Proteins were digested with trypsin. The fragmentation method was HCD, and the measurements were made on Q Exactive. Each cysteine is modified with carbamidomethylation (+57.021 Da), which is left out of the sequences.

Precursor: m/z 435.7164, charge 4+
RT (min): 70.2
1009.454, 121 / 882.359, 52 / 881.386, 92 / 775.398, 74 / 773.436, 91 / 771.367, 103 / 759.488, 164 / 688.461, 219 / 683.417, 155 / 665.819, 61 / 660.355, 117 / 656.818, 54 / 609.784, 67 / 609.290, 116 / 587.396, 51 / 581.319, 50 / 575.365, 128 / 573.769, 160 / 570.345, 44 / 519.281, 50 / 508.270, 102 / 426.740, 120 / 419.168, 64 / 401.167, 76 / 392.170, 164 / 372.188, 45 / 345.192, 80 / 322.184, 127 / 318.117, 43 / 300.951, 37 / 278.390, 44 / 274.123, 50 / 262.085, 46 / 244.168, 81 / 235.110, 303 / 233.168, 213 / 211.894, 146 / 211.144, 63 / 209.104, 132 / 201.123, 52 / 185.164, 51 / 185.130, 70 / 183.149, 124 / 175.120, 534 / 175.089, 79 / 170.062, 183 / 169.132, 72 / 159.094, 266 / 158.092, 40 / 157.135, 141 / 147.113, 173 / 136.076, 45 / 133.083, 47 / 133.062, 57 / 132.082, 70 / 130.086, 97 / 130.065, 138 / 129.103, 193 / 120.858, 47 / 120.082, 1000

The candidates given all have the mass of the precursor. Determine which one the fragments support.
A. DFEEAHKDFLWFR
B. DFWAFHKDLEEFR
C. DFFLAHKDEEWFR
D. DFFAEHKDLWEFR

Answer: C

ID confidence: 0.99
Peak labels: 120.082 is imm(F) | 157.135 is LA-CO internal | 158.092 is y1-NH3 | 159.094 is imm(W) | 175.120 is y1 | 185.130 is LA internal | 209.104 is AH internal | 235.110 is a2 | 322.184 is y2 | 508.270 is y3 | 573.769 is y8++ | 609.290 is y9++ | 656.818 is y10-H2O++ | 665.819 is y10++ | 881.386 is y6 | 1009.454 is y7